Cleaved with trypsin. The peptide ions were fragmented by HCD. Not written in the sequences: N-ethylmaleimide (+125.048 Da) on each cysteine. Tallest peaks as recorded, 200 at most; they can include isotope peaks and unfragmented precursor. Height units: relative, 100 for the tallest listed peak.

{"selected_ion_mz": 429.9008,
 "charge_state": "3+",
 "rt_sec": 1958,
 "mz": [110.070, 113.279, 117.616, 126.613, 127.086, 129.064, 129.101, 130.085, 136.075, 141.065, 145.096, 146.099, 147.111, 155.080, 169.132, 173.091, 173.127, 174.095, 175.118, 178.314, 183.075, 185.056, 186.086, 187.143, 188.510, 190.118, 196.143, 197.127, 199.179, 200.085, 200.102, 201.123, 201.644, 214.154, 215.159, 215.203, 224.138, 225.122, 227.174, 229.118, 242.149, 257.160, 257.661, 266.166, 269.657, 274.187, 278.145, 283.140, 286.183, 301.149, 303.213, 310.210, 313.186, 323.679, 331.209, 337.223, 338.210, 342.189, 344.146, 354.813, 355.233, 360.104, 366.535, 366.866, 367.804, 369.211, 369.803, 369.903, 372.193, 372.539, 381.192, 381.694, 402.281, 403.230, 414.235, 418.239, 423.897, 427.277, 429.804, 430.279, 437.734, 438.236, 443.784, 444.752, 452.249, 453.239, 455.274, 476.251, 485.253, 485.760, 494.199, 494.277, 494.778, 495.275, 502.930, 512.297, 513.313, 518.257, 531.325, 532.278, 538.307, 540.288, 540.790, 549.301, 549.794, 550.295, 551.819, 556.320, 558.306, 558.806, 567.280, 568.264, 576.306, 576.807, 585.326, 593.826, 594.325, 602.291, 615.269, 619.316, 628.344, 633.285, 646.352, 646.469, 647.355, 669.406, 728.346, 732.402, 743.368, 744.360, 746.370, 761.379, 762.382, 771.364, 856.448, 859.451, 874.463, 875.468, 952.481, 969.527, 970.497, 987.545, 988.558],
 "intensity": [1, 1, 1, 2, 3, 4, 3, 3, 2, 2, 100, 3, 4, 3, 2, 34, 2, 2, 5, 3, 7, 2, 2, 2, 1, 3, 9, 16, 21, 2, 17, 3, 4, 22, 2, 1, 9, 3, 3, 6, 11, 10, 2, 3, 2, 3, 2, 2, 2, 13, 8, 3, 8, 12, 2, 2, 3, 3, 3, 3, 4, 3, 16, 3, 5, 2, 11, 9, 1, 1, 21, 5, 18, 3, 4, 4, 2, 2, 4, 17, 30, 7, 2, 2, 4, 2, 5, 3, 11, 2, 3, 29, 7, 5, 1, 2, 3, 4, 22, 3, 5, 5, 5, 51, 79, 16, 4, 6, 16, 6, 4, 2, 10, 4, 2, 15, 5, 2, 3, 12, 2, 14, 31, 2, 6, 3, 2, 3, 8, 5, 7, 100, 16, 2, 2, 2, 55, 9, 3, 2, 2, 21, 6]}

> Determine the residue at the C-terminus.
The residue is lysine (K).

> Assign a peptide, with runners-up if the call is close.
- TAQLIDDEVRK [0.99]

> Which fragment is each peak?
y1-H2O (129.10), y1-NH3 (130.09), a2 (145.10), a2 isotope (146.10), y1 (147.11), b2-H2O (155.08), b2 (173.09), b2 isotope (174.10), int LI-CO (199.18), int AQ (200.10), int ID-CO (201.12), y3^2 (201.64), int QL-CO (214.15), int QL-CO isotope (215.16), int LI (227.17), int ID (229.12), int QL (242.15), y4-H2O^2 (257.16), y4-H2O^2 isotope (257.66), y4^2 (266.17), b3-H2O (283.14), y2-NH3 (286.18), b3 (301.15), y2 (303.21), int AQL (313.19), y5^2 (323.68), int IDD (344.15), int QLI (355.23), int DDE (360.10), y9^3 (372.54), y6^2 (381.19), y6^2 isotope (381.69), y3 (402.28), b4 (414.24), parent-H2O^3 (423.90), y7^2 (437.73), y7^2 isotope (438.24), y8^2 (494.28), y8^2 isotope (494.78), y8^2 2nd isotope (495.28), y4-H2O (513.31), y4 (531.33), y9-H2O^2 (549.30), y9-NH3^2 (549.79), y9-NH3^2 isotope (550.30), y9^2 (558.31), y9^2 isotope (558.81), y10^2 (593.83), y10^2 isotope (594.33), y5-H2O (628.34), y5 (646.35), y5 isotope (647.36), y6-H2O (743.37), y6 (761.38), y6 isotope (762.38), y7-H2O (856.45), y7 (874.46), y7 isotope (875.47), y8-H2O (969.53), y8 (987.55)